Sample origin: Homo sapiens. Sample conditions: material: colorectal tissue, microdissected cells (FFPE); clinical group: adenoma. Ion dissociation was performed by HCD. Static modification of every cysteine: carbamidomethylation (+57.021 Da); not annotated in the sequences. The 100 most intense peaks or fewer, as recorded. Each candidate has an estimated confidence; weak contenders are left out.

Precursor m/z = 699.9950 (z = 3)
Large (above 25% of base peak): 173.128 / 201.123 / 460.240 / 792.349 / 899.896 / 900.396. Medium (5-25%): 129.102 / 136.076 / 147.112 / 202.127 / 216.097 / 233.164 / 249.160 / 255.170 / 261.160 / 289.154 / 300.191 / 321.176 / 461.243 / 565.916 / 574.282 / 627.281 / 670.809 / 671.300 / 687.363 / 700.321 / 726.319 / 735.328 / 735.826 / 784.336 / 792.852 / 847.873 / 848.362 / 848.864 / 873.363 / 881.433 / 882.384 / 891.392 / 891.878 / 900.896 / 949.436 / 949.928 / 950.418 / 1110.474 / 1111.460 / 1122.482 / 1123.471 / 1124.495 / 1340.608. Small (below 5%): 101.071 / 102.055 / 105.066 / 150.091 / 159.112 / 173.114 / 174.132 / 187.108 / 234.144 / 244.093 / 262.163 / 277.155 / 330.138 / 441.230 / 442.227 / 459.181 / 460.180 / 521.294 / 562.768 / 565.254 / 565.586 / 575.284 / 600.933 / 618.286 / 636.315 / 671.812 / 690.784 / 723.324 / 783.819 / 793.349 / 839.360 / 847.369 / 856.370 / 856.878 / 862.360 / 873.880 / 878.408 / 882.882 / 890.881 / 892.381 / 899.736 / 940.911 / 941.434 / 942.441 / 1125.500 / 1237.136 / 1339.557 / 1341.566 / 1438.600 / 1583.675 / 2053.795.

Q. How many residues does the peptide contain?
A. The peptide is 19 residues long.

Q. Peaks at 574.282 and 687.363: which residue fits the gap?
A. The residue mass of leucine or isoleucine (L/I) is 113.084, which matches the gap of 113.081.

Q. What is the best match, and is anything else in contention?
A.
1) SLVSQNESENEGHLNPSEK [99%]

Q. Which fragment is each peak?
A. 101.071 (imm(Q)), 102.055 (imm(E)), 129.102 (y(1)-H2O), 147.112 (y(1)), 159.112 (internal-VS-CO), 173.128 (a(2)), 174.132 (a(2) isotope), 187.108 (internal-VS), 201.123 (b(2)), 202.127 (b(2) isotope), 216.097 (internal-SQ), 244.093 (internal-NE), 300.191 (b(3)), 330.138 (internal-SQN), 441.230 (y(8)(2+)), 442.227 (y(4)-H2O), 459.181 (internal-SQNE), 460.240 (y(4)), 461.243 (y(4) isotope), 562.768 (y(10)(2+)), 574.282 (y(5)), 575.284 (y(5) isotope), 618.286 (y(11)-H2O(2+)), 627.281 (y(11)(2+)), 670.809 (y(12)(2+)), 687.363 (y(6)), 726.319 (y(13)-H2O(2+)), 735.328 (y(13)(2+)), 735.826 (y(13)(2+) isotope), 792.349 (y(14)(2+)), 792.852 (y(14)(2+) isotope), 793.349 (y(14)(2+) 2nd isotope), 847.369 (y(15)-H2O(2+)), 847.873 (y(15)-NH3(2+)), 856.370 (y(15)(2+)), 856.878 (y(15)(2+) isotope), 881.433 (y(8)), 890.881 (y(16)-H2O(2+)), 891.392 (y(16)-NH3(2+)), 899.896 (y(16)(2+)), 900.396 (y(16)(2+) isotope), 900.896 (y(16)(2+) 2nd isotope), 940.911 (y(17)-NH3(2+)), 949.436 (y(17)(2+)), 1340.608 (y(12)), 1583.675 (y(14))